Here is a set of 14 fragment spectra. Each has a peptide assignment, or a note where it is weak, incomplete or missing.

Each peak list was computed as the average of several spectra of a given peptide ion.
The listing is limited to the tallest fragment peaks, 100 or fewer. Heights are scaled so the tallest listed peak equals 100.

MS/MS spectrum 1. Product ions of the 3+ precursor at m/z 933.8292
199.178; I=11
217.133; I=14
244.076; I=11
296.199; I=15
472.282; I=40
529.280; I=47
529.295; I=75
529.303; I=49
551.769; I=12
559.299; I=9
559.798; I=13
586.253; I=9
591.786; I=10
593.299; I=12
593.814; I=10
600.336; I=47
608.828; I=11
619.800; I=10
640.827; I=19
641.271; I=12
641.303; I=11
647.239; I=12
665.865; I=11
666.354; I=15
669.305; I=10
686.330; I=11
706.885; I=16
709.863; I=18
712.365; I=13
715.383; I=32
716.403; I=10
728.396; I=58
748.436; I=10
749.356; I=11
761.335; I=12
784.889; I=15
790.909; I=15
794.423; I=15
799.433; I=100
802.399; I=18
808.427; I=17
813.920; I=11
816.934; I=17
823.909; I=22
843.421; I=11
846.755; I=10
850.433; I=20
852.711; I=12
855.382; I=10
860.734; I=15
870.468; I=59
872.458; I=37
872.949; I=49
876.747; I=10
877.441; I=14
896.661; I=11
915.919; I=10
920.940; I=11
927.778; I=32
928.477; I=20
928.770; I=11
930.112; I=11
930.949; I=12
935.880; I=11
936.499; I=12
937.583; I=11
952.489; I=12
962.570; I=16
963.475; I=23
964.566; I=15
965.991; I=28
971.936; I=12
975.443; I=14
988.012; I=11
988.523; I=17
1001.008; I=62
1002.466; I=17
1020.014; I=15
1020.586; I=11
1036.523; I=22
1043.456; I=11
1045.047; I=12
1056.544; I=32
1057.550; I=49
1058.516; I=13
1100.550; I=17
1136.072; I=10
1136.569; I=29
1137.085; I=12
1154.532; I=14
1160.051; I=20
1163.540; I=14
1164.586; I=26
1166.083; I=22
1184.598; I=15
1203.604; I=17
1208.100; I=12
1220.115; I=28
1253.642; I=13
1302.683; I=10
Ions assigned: y4 472.282 | y5 529.303 | y6 600.336 | y7 728.396 | y8 799.433 | y9 870.468 | y10 1056.544 | y11 1184.598 | y14 2+ 784.889 | b9 962.570 | b14 2+ 715.383 | b15 2+ 808.427 | b16 2+ 872.458 | b18 2+ 1001.008 | b19 2+ 1036.523 | b20 2+ 1100.550 | b21 2+ 1136.072 | b22 2+ 1164.586 | b16 2+ isotope 872.949
Suggested sequence: PVVVLIHGFGPDPTWQWAAQAGPLSR, probable, 90%
Calculated monoisotopic mass: 2798.4657 Da

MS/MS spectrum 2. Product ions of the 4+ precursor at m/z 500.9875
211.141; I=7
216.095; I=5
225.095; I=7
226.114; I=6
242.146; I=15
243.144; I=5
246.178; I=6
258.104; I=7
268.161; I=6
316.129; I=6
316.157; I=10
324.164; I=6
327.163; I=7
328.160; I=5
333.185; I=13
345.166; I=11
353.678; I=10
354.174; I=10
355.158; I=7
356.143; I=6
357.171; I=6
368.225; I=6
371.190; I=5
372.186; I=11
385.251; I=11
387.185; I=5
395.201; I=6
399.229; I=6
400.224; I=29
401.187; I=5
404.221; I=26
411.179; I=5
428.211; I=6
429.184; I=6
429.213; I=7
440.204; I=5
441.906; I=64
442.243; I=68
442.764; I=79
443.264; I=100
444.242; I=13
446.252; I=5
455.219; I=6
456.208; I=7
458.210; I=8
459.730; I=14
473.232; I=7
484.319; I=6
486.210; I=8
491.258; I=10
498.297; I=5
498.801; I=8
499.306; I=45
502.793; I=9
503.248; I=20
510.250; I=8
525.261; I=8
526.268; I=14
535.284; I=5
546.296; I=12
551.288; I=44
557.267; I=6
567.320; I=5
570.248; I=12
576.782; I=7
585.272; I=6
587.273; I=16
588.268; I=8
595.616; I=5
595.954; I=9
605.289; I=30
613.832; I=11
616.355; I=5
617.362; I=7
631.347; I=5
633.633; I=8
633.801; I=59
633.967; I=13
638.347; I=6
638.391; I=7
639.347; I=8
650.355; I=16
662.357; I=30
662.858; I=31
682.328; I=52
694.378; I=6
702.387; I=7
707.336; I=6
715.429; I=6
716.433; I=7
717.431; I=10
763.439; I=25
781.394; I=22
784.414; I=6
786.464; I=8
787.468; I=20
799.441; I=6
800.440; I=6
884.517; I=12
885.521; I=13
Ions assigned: y3 333.185 | y4 404.221 | y5 551.288 | y6 682.328 | y7 781.394 | y8 2+ 459.730 | y9 2+ 503.248 | y10 2+ 576.782 | y11 2+ 605.289 | y12 2+ 633.801 | y13 2+ 707.336 | y16 3+ 595.954 | y17 3+ 633.967 | b2 216.095 | b4 473.232 | y3-NH3 316.157 | b3-NH3 327.163 | b4-H2O 455.219 | b4-NH3 456.208 | b5-H2O 570.248 | int. SHV 324.164 | int. NKE-H2O 354.174 | int. NKE 372.186 | int. GFSH 429.184
Suggested sequence: TNKEN[+0.9840]FGGFSHVMFATGR, likely, 80%; TN[+0.9840]KENFGGFSHVMFATGR, unlikely, 15%
Too few site-determining ions to place the modification firmly.

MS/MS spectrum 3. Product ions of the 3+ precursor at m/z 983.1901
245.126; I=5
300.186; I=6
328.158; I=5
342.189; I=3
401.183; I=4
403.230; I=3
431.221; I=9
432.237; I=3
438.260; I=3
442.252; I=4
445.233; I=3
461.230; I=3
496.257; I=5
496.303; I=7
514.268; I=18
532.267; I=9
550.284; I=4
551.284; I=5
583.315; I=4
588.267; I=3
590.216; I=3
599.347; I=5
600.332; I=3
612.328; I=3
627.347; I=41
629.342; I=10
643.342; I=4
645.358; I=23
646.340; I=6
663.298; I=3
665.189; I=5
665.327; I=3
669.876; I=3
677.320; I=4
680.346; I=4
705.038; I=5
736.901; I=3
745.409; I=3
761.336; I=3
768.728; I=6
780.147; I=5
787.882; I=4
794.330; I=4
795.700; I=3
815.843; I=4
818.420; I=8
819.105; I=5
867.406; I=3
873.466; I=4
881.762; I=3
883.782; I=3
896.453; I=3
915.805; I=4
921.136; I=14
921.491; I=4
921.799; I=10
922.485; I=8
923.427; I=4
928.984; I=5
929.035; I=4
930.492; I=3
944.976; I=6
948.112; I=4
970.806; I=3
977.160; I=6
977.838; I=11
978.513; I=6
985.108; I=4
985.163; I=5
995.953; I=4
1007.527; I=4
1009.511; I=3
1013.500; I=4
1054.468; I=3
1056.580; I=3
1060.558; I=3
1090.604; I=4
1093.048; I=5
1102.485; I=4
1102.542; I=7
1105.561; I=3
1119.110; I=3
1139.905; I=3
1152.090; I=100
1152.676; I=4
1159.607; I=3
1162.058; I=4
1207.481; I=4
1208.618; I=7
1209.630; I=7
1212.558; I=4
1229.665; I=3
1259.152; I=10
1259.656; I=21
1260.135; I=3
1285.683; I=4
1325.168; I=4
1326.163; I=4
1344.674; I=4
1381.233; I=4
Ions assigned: y8 818.420 | y11 1105.561 | y18 2+ 928.984 | y19 2+ 978.513 | y22 2+ 1152.090 | y23 2+ 1208.618 | y24 2+ 1259.152 | y26 2+ 1381.233 | y26 3+ 921.136 | b3 300.186 | b4 431.221 | b5 532.267 | b6 645.358 | b16 2+ 873.466 | y2-NH3 245.126 | y8-NH3 2+ 401.183 | b5-H2O 514.268 | b6-H2O 627.347 | b20-H2O 2+ 1056.580 | a4 403.230 | p-H2O 3+ 977.160 | int. IPSY 461.230 | y24 2+ isotope 1259.656
Suggested sequence: SVIMTIPSYVASNILRPLSSDAADALSR, probable, 90%
Calculated monoisotopic mass: 2946.5485 Da

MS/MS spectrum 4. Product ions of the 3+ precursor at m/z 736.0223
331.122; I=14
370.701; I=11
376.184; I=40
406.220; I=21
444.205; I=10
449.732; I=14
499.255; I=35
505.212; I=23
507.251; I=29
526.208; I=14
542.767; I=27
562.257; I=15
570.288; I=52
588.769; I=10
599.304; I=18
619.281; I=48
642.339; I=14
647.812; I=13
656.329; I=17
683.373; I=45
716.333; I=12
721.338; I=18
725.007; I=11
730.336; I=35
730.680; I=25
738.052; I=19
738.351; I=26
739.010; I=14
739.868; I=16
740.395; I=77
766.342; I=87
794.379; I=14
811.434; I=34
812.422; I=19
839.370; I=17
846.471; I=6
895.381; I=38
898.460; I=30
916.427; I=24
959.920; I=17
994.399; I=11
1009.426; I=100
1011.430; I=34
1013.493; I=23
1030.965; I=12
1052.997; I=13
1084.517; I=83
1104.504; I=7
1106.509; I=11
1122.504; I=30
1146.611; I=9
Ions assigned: y3 376.184 | y4 562.257 | y5 619.281 | y6 766.342 | y7 895.381 | y8 1009.426 | y8 2+ 505.212 | y9 1122.504 | b4 499.255 | b5 570.288 | b6 683.373 | b7 740.395 | b7 2+ 370.701 | b8 811.434 | b8 2+ 406.220 | b9 898.460 | b9 2+ 449.732 | b10 1013.493 | b10 2+ 507.251 | b11 1084.517 | b11 2+ 542.767 | b12 2+ 599.304 | b13 2+ 656.329 | b15 2+ 794.379 | y9-H2O 1104.504 | y10-NH3 2+ 588.769 | y18-NH3 2+ 959.920 | b13-NH3 2+ 647.812 | p-NH3 3+ 730.336 | int. GASD 331.122 | p-NH3 3+ isotope 730.680
Suggested sequence: RNEVALGASDAINEFGWDNK, confident, 99%
Calculated monoisotopic mass: 2205.0451 Da

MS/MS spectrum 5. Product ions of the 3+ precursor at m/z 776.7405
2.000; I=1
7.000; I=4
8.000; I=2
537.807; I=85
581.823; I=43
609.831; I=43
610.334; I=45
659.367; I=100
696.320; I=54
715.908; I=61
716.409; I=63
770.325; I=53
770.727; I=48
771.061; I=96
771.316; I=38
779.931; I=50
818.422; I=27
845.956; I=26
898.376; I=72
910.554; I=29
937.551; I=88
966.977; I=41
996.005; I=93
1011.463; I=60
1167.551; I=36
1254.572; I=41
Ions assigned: y5 770.325 | y6 898.376 | y7 1011.463 | y9 1167.551 | y10 1254.572 | y11 2+ 696.320 | b8 937.551 | b9 2+ 537.807 | b11 2+ 609.831 | b12 2+ 659.367 | b13 2+ 715.908 | b14 2+ 779.931 | b17 2+ 996.005 | p-H2O 3+ 770.727 | p-NH3 3+ 771.061 | b11 2+ isotope 610.334 | b13 2+ isotope 716.409 | y5 isotope 771.316
Suggested sequence: RPWILASLHSGVIQMWDYR, probable, 90%
Calculated monoisotopic mass: 2327.1997 Da

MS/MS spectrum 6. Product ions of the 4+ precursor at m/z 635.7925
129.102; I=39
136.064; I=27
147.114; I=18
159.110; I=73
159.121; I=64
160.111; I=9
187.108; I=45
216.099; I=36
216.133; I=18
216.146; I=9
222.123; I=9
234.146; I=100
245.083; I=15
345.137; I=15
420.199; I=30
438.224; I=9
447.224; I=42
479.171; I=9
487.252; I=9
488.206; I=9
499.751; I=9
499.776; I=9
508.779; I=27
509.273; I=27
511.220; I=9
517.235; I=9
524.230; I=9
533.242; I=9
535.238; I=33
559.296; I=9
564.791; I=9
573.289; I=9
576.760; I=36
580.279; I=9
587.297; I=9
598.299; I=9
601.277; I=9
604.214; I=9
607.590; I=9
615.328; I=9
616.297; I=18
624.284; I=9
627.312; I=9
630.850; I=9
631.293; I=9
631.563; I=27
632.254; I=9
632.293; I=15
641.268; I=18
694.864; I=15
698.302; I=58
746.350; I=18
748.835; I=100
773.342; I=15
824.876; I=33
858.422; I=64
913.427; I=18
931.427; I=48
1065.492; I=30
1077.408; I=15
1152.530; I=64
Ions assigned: y1 147.114 | y2 234.146 | y4 420.199 | y5 535.238 | y8 2+ 447.224 | y10 1065.492 | y10 2+ 533.242 | y11 1152.530 | y11 2+ 576.760 | y12 2+ 641.268 | y13 2+ 698.302 | y14 2+ 748.835 | y16 3+ 580.279 | b2 187.108 | b8 931.427 | b10 2+ 573.289 | y1-H2O 129.102 | y2-H2O 216.133 | y5-H2O 517.235 | y7-H2O 746.350 | y8-H2O 2+ 438.224 | y10-H2O 2+ 524.230 | y12-H2O 2+ 632.254 | b8-H2O 913.427 | b10-NH3 2+ 564.791 | a2 159.110 | p-H2O 4+ 631.293 | p-NH3 4+ 631.563 | int. TN 216.099 | int. N[+0.9840]E 245.083 | int. TNE 345.137 | int. KKDN[+0.9840] 487.252 | int. KDN[+0.9840]E 488.206 | a2 isotope 160.111
Suggested sequence: SVEKKDN[+0.9840]EITNESGDEKTDGESK, confident, 99%
Calculated monoisotopic mass: 2539.1409 Da

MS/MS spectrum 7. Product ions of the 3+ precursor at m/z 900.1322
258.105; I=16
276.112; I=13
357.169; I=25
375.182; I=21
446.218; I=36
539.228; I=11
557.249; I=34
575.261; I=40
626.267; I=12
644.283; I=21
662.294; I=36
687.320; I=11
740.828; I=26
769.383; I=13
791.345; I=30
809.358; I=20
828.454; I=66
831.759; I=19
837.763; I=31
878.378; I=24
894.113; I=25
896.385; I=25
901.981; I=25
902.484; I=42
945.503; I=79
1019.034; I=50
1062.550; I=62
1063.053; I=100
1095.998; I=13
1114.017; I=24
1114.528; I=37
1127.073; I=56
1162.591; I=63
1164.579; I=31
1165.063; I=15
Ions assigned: y16 2+ 828.454 | y17 2+ 901.981 | y18 2+ 945.503 | y19 2+ 1019.034 | y20 2+ 1062.550 | y21 2+ 1127.073 | y22 2+ 1162.591 | b3 276.112 | b4 375.182 | b5 446.218 | b6 575.261 | b7 662.294 | b8 809.358 | b9 896.385 | b3-H2O 258.105 | b4-H2O 357.169 | b6-H2O 557.249 | b7-H2O 644.283 | b8-H2O 791.345 | b9-H2O 878.378 | p-H2O 3+ 894.113 | y17 2+ isotope 902.484 | y20 2+ isotope 1063.053
Suggested sequence: STSVAESFSFPASEIAIKPVVSTESK, probable, 90%
Calculated monoisotopic mass: 2697.3749 Da

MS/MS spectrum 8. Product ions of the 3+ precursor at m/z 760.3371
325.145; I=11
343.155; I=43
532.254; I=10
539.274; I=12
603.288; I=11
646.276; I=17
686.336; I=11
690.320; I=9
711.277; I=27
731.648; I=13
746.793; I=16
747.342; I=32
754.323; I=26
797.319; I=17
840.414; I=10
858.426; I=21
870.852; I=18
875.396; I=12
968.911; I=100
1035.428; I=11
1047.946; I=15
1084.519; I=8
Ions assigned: y4 532.254 | y5 603.288 | y6 690.320 | y7 747.342 | y8 875.396 | y9 1035.428 | y12 2+ 711.277 | y13 2+ 746.793 | y14 2+ 797.319 | y15 2+ 870.852 | y17 2+ 968.911 | y19 2+ 1047.946 | b4 343.155 | b6 539.274 | b7 686.336 | b9 858.426 | b11 1084.519 | b4-H2O 325.145 | b9-H2O 840.414 | p-H2O 3+ 754.323
Suggested sequence: SPGTPVFTAPEC[+57.0215]C[+57.0215]QGSAYHGR, confident, 99%
Calculated monoisotopic mass: 2277.9895 Da

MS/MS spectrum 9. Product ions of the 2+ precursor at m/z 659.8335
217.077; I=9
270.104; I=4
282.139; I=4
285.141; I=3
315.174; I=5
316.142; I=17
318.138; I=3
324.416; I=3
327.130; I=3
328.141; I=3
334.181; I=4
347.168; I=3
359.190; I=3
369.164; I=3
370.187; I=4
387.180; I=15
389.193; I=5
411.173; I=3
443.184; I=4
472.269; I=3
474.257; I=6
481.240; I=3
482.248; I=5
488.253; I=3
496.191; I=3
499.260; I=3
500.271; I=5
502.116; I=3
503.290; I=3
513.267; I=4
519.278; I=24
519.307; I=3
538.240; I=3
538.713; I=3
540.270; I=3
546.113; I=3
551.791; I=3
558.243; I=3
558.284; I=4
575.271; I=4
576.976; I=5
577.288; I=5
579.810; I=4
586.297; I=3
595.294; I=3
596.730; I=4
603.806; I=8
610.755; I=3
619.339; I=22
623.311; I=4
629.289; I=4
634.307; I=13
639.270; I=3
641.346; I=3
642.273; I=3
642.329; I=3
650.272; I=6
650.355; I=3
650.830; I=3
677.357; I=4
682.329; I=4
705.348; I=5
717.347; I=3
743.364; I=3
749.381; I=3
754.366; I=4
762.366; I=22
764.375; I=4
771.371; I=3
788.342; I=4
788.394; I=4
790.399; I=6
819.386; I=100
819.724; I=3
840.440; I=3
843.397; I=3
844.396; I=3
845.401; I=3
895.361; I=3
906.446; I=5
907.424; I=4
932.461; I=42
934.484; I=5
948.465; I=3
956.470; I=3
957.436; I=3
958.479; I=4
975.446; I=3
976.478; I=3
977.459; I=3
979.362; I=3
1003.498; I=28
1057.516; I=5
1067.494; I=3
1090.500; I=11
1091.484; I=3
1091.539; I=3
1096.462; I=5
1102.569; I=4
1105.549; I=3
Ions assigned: y5 519.278 | y6 634.307 | y7 705.348 | y8 762.366 | y9 819.386 | y10 932.461 | y11 1003.498 | y12 1102.569 | y12 2+ 551.791 | b2 217.077 | b3 316.142 | b4 387.180 | b5 500.271 | b12 1057.516 | y3-H2O 315.174 | b4-H2O 369.164 | b5-H2O 482.248 | a4 359.190 | a5 472.269 | p-H2O 2+ 650.830
Suggested sequence: SEVAIGGADSVASR, confident, 99%
Calculated monoisotopic mass: 1317.6525 Da

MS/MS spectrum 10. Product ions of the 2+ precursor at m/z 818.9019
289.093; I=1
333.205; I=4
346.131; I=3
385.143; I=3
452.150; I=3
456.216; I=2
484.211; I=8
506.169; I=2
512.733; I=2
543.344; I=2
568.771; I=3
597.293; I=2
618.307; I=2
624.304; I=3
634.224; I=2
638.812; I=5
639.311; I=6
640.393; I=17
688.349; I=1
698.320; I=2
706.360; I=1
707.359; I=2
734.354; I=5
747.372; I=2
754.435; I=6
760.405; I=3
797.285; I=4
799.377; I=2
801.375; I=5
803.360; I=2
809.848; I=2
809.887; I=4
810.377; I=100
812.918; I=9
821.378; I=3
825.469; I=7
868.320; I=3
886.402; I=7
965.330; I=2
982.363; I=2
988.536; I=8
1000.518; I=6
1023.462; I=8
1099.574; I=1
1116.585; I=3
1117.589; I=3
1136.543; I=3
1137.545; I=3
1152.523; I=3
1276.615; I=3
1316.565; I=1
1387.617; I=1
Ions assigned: y5 597.293 | y6 698.320 | y7 799.377 | y8 886.402 | y9 1023.462 | y10 1136.543 | y10 2+ 568.771 | y11 2+ 618.307 | b3-NH3 385.143 | b4-NH3 484.211 | b6-NH3 734.354 | b7-NH3 821.378 | b10-NH3 1152.523 | p-H2O 2+ 809.887 | p-NH3 2+ 810.377 | y10 isotope 1137.545
Suggested sequence: QSWVLHSTTEYASK, confident, 99%
Calculated monoisotopic mass: 1635.7893 Da

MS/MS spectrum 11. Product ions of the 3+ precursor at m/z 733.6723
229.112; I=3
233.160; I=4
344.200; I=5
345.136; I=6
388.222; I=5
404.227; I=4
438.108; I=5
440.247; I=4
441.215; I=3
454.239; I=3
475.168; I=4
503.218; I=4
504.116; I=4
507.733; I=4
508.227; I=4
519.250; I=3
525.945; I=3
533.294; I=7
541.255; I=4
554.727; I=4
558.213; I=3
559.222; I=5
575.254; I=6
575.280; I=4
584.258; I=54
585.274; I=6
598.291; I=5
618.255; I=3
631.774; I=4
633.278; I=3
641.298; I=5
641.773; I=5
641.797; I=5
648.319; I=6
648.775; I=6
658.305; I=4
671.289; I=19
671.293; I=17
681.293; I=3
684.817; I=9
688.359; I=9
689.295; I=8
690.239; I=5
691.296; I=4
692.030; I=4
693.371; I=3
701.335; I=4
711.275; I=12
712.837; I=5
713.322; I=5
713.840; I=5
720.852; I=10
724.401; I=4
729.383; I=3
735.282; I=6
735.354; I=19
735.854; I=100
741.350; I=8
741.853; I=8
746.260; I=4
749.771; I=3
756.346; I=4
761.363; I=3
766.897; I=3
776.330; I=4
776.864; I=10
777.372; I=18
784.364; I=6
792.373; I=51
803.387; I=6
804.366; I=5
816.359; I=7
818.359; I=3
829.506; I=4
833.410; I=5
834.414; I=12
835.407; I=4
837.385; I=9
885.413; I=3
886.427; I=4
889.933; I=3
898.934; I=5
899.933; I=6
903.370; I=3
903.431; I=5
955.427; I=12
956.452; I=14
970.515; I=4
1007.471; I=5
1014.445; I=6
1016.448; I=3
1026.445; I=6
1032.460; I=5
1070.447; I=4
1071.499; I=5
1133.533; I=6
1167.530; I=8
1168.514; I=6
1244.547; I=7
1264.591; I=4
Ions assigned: y5 533.294 | y6 648.319 | y7 735.354 | y8 792.373 | y9 955.427 | y10 1070.447 | y11 1167.530 | y11 2+ 584.258 | y12 2+ 648.775 | b5 618.255 | b6 689.295 | b8 903.431 | b9 1032.460 | b11 1244.547 | y11-H2O 2+ 575.254 | b6-H2O 671.293 | b7-H2O 784.364 | b8-H2O 885.413 | b9-H2O 1014.445 | int. GC[+57.0215]WA 475.168 | y11 isotope 1168.514
Suggested sequence: TIGC[+57.0215]WALTEPDYGSDASSLR, confident, 99%
Calculated monoisotopic mass: 2197.9950 Da

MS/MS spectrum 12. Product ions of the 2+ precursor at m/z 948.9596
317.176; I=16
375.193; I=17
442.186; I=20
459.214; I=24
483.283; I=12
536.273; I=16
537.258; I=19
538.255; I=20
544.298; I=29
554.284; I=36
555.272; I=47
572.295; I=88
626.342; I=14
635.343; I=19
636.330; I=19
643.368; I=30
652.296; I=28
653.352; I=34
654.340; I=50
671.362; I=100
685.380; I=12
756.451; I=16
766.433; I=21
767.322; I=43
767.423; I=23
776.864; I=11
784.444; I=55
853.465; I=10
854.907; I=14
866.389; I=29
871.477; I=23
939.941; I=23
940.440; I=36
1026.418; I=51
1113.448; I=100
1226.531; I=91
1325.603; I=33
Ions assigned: y3 375.193 | y4 538.255 | y5 652.296 | y6 767.322 | y7 866.389 | y8 1026.418 | y9 1113.448 | y10 1226.531 | y11 1325.603 | y13 2+ 776.864 | y15 2+ 854.907 | b5 459.214 | b6 572.295 | b7 671.362 | b8 784.444 | b9 871.477 | b5-NH3 442.186 | b6-H2O 554.284 | b6-NH3 555.272 | b7-H2O 653.352 | b7-NH3 654.340 | b8-H2O 766.433 | b8-NH3 767.423 | b9-H2O 853.465 | a6 544.298 | a7 643.368 | a8 756.451 | p-H2O 2+ 939.941 | p-NH3 2+ 940.440
Suggested sequence: STGVNLVLSC[+57.0215]VDNYEAR, confident, 99%
Calculated monoisotopic mass: 1895.9047 Da

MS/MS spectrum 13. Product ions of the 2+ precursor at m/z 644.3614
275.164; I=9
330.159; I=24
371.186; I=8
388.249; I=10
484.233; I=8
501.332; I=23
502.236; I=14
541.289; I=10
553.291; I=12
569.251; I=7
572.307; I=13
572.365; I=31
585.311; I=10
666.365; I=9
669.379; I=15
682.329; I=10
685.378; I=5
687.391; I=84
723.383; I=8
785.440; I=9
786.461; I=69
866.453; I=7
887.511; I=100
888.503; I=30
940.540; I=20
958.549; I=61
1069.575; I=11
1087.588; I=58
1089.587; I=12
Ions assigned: y3 275.164 | y4 388.249 | y5 501.332 | y6 572.365 | y7 687.391 | y8 786.461 | y9 887.511 | y10 958.549 | y11 1087.588 | b3 330.159 | b5 502.236 | y7-H2O 669.379 | y10-H2O 940.540 | y11-H2O 1069.575 | b5-H2O 484.233 | y9 isotope 888.503
Suggested sequence: SLEATVDALLAGK, confident, 99%
Calculated monoisotopic mass: 1286.7082 Da

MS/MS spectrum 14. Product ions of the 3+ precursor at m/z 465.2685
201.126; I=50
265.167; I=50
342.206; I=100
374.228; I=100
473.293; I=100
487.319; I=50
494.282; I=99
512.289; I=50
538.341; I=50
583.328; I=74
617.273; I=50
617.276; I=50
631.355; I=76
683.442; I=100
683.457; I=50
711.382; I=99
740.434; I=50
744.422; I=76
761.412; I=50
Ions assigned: y3 374.228 | y4 473.293 | y6 683.442 | y6 2+ 342.206 | y7 740.434 | b5 512.289 | b6 583.328 | b8 711.382 | b5-H2O 494.282
Suggested sequence: QAQALAAGPLVQAR, probable, 90%
Calculated monoisotopic mass: 1392.7837 Da

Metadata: Source organism: Zea mays. For these spectra the fragmentation method was CID.